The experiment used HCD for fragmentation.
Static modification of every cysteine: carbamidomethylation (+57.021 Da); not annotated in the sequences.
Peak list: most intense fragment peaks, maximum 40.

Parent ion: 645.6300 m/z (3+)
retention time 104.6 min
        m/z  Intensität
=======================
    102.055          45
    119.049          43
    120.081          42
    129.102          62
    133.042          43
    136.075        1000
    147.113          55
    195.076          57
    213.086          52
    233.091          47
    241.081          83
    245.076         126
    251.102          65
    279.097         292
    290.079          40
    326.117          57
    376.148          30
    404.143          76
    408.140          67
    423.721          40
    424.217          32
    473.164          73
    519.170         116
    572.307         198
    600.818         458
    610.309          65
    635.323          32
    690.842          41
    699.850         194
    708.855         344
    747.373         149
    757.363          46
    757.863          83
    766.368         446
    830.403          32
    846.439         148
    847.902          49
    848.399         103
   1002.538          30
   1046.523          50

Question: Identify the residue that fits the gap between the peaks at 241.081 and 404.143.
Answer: A residue mass of 163.063, that of tyrosine (Y), matches the observed gap of 163.062.

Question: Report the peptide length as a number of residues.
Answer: 16 amino acid residues.

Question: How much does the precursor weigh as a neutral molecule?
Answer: First m/z − 1.00728, then × 3: 1933.868 Da.

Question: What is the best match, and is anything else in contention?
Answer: (pyro)-QEYDESGPSIVHRKCF
Reliability: near certain, 99%

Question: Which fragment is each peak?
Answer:
136.075 Y immonium
600.818 y10++
766.368 y13++
708.855 y12++
279.097 int YD
572.307 y9++
699.850 y12-H2O++
747.373 y5
846.439 y6
245.076 int DE
519.170 b4
241.081 b2
757.863 y13-H2O++ isotope
404.143 b3
408.140 int EYD
251.102 int YD-CO
610.309 y4
326.117 y2
213.086 a2
847.902 y14++
757.363 y13-H2O++
102.055 E immonium
133.042 C(cam) immonium
120.081 F immonium
423.721 y6++
635.323 y11-H2O++
376.148 a3

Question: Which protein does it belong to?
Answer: Actin, cytoplasmic 2 (ACTG1, P63261), residues 360 to 375 (other genes whose proteins hold it: 5).

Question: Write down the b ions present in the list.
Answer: b2, b3 and b4.

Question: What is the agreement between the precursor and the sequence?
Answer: The theoretical value, m/z 645.6282, yields a relative error of +2.7 ppm.

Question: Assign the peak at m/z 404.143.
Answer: The peak at m/z 404.143 is assigned to b3, which represents the first 3 residues (QEY), charge 1+.